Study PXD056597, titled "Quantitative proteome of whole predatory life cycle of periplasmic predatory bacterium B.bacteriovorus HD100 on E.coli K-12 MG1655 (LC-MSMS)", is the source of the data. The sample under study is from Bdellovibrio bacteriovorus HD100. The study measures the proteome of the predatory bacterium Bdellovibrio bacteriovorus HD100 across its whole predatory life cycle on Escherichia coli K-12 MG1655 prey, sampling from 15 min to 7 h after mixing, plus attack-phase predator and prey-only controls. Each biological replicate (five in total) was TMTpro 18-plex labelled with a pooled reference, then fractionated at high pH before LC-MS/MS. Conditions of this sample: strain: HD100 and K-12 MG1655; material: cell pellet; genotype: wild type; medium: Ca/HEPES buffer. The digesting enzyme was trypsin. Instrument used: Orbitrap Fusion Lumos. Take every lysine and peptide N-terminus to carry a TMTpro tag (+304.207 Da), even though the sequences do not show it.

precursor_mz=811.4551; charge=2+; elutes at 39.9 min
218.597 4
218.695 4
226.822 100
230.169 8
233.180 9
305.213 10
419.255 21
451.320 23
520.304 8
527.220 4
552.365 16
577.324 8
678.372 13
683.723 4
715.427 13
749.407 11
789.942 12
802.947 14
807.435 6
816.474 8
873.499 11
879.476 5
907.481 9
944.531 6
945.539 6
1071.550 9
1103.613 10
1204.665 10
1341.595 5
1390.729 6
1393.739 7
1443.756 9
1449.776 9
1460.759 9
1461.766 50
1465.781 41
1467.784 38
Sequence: NTGTAGTYTK
Conf.: high, 99%
Precursor mass error: -0.7 ppm
Explained intensity: 31%
Cleavages seen: 9 of 9
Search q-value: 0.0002
Protein's organism: Bdellovibrio bacteriovorus
Observed mass: 1620.896 Da
Order taken from the database: none
Peak identities:
  451.32 y1
  419.26 b1
  552.37 y2
  678.37 b4
  715.43 y3
  873.50 y5
  749.41 b5
  305.21 whole tag
  907.48 b7
  520.30 b2
  577.32 b3
  816.47 y4
  945.54 y6+i
  944.53 y6
  879.48 a7